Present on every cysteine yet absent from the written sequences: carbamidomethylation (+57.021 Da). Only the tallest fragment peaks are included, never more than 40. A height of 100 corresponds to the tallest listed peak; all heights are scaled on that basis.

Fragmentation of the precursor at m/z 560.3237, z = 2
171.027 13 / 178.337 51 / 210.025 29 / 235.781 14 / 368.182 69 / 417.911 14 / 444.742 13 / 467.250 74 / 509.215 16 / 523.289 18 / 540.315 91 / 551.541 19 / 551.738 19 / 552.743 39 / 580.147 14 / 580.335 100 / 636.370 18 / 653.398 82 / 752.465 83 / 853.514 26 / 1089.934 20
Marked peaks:
m/z 368.182: y3
m/z 467.250: y4
m/z 580.335: y5
m/z 540.315: b6
m/z 653.398: b7
m/z 752.465: b8
m/z 853.514: b9
m/z 523.289: b6-NH3
m/z 636.370: b7-NH3
Match: LNGLAALVTTF
Confidence: fairly confident, 85%
Modified residues: none
Calculated mass: 1118.6336 Da
Mass error: -0.6 ppm
Explained intensity: 68%
Backbone bonds with an ion: 4 of 10
Measured neutral mass: 1118.633 Da
Specificity: one end was not made by the enzyme

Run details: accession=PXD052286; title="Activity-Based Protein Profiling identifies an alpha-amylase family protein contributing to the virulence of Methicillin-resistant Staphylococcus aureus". The sample comes from Staphylococcus aureus. Sample details: strain: USA300 JE2; material: cells; medium: tryptic soy agar with 100 mM MgCl2; time: 24 h growth; extract: streptavidin enrichment of probe-labelled proteins. The digestion used trypsin. Instrument: LTQ Orbitrap; fragmentation: CID.